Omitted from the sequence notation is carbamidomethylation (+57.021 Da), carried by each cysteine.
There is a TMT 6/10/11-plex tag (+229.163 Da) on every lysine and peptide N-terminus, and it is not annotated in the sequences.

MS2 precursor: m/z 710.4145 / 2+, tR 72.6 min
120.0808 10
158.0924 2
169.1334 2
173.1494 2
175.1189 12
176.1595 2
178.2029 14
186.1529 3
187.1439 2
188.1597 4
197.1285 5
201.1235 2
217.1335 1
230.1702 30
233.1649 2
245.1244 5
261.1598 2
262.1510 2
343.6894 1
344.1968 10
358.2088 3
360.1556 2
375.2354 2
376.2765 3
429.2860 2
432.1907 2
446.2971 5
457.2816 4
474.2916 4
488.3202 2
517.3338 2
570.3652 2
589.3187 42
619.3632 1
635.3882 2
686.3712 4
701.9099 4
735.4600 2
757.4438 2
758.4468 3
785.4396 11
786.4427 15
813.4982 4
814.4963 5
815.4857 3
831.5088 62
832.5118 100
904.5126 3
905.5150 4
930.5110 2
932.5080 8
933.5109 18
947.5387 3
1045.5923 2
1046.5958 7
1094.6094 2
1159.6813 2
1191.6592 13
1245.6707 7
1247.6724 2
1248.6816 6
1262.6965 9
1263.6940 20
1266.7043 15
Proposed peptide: PFDPVFILSR (very strong)
Modified residues: only the fixed ones
Formula: C66[13C]4H107N14[15N]O16
Theoretical neutral mass: 1418.8125 Da
Error: +1.4 ppm
Explained intensity: 44%
Bond coverage: 8 of 9
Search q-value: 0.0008
From protein: Cytochrome P450 2F2 (Cyp2f2, P33267)
Residues: 164-173
Organism: Mus musculus
Neutral mass: 1418.814 Da
Order not shown by the fragments: P1-F2
Matched peaks: y_7 831.5088 | b_3 589.3187 | cleaved tag 230.1702 | y_1 175.1189 | b_5 785.4396 | int. PVF 344.1968 | F immonium 120.0808 | b_6 932.5080 | a_2 446.2971 | y_2-NH3 245.1244 | int. PVFI 457.2816 | b_4 686.3712 | y_7-H2O 813.4982 | b_2 474.2916 | a_6 904.5126 | y_3-NH3 358.2088 | a_5 757.4438 | b_7 1045.5923 | y_2 262.1510 | y_5 635.3882 | y_3 375.2354 | y_1-NH3 158.0924 | y_4 488.3202 | int. FDP 360.1556 | int. PVFIL 570.3652

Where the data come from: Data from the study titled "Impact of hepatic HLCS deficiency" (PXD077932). The sample is from Mus musculus. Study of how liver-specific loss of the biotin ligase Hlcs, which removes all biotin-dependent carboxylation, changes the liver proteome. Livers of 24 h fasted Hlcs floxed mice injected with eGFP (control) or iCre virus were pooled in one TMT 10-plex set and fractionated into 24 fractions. Digested with trypsin. The spectra come from Orbitrap Fusion Lumos, and fragmentation was by HCD.